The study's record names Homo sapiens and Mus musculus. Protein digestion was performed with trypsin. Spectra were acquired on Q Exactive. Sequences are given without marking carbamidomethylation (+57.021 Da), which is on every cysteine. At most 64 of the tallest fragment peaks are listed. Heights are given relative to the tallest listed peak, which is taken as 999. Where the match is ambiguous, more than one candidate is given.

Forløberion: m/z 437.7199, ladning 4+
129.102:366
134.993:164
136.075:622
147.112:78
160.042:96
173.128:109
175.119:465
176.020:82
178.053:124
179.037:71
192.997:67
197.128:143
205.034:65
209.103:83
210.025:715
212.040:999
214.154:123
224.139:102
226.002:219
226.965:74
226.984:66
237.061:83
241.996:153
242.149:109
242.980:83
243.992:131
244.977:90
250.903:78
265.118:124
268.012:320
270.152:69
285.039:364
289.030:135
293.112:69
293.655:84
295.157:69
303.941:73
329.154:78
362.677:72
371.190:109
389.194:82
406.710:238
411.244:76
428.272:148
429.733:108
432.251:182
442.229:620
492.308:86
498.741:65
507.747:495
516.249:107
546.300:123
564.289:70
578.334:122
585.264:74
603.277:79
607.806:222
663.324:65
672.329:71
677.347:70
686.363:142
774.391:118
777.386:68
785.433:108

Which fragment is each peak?
175.12,y1 +R
371.19,y6^2+
406.71,y7^2+ +A
442.23,y8^2+ +A
295.16,y8^3+
507.75,y9^2+ +M
564.29,y10^2+ +L
607.81,y11^2+ +S
672.33,y12^2+ +E
242.15,b2 +QL
293.66,y5-H2O^2+
362.68,y6-NH3^2+
498.74,y9-H2O^2+
663.32,y12-H2O^2+
224.14,b2-H2O
516.25,b4-H2O
603.28,b5-H2O
214.15,a2
136.08,immonium Y

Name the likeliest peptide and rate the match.
QLYESLMAAHASRDR
Probability correct: 0.99

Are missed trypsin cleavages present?
The count is 1, after R13.

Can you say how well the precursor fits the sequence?
The theoretical m/z is 437.7191, which gives an error of +1.9 ppm.

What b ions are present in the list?
b2.

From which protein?
Protein MIX23 (MIX23, Q4VC31, Homo sapiens), residues 55 to 69.